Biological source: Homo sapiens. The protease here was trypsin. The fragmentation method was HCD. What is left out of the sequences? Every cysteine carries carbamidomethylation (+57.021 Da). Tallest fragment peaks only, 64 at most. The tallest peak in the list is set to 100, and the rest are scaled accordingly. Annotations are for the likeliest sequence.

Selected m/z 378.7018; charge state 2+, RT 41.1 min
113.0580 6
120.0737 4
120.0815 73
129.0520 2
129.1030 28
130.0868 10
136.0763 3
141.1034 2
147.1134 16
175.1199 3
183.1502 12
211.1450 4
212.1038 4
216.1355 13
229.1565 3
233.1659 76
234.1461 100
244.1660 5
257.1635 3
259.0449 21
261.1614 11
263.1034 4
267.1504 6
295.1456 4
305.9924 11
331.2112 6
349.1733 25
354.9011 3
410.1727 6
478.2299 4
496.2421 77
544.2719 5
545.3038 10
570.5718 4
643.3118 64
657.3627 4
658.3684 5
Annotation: 120.0815 imm F, 129.1030 y1-H2O, 130.0868 y1-NH3, 147.1134 y1, 216.1355 y2-H2O, 233.1659 a2, 234.1461 y2, 261.1614 b2, 263.1034 int(FD), 267.1504 int(FF-CO), 295.1456 int(FF), 349.1733 y3, 410.1727 int(FFD), 478.2299 y4-H2O, 496.2421 y4, 643.3118 y5
Best candidate: LFFDSK, 99%
PTMs: none
Explained intensity: 81%
Protein: FAST kinase domain-containing protein 2, mitochondrial (FASTKD2, Q9NYY8)
Residues: 112-117
Precursor neutral mass: 755.389 Da
Stretches of unproven order: none